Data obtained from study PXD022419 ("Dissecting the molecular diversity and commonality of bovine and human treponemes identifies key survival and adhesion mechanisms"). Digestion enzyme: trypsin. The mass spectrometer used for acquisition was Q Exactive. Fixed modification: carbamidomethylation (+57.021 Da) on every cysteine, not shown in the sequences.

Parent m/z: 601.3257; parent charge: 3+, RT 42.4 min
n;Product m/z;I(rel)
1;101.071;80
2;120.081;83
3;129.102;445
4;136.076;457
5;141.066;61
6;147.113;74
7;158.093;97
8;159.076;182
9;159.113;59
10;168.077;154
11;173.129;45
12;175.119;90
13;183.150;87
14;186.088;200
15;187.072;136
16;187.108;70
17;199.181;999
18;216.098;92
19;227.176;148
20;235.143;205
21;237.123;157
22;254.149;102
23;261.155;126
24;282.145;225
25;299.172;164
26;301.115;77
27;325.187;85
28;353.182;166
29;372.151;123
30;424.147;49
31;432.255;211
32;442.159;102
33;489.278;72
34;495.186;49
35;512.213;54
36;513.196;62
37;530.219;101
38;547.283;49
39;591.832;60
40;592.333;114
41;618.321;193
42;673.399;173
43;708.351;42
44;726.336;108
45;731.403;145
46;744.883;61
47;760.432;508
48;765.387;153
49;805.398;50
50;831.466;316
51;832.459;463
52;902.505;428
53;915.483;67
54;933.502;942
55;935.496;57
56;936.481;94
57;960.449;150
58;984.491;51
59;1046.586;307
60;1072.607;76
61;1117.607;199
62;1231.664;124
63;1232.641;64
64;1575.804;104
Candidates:
1. IISAGENAITTLADREK 99%
PTMs: none | Formula: C76H132N22O28 | Theoretical neutral mass: 1800.9581 Da | Mass error: -1.6 ppm | Explained intensity: 46% | Bond coverage: 12 of 16 | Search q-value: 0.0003 | Source protein: FecR protein domain-containing protein (TPE_2136, S5ZW88) | Neutral mass: 1800.955 Da | Order not shown by the fragments: A4-E6, R15-E16
Peak assignments:
y1 +K	147.11
y3 +RE	432.26
y4 +D	547.28
y5 +A	618.32
y6 +L	731.40
y7 +T	832.46
y8 +T	933.50
y9 +I	1046.59
y10 +A	1117.61
y11 +N	1231.66
y14 2+ +AGE	744.88
y15 +S	1575.80
b2 +II	227.18
y1-H2O	129.10
y8-H2O	915.48
a2	199.18
int. SAG	216.10
int. NAI	299.17
int. GEN	301.12
int. AGEN	372.15